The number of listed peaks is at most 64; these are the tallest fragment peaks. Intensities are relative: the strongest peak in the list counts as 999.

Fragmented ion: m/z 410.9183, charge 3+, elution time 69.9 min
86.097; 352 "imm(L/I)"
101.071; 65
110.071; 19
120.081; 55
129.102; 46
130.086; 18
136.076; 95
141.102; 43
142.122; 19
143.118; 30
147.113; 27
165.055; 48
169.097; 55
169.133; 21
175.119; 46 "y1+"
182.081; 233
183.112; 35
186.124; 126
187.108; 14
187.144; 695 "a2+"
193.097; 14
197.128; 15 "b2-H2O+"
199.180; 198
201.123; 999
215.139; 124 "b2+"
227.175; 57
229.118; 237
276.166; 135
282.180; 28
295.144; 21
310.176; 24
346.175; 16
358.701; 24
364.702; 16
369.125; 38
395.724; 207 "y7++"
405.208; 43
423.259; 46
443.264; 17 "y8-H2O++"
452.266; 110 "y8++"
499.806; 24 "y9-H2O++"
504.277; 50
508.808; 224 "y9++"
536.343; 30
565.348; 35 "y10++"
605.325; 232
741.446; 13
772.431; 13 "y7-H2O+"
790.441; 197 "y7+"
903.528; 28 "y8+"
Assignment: TLILRAGVTMR 90%
Precursor error: +4.3 ppm
Intensity explained: 40%
Bonds covered: 5 of 10
Protein's organism: Homo sapiens
Order not fixed by the main ion series: R5-M10

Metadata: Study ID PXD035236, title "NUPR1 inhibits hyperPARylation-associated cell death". The sample originates from Homo sapiens. Sample conditions: strain: MiaPaCa-2; material: cell lysate immunoprecipitate; genotype: Flag-NUPR1 overexpression; treatment: control (complete DMEM); time: 24 h; extract: anti-Flag immunoprecipitation. Digestion of the proteins employed trypsin. Instrument: Q Exactive Plus (fragmentation by HCD).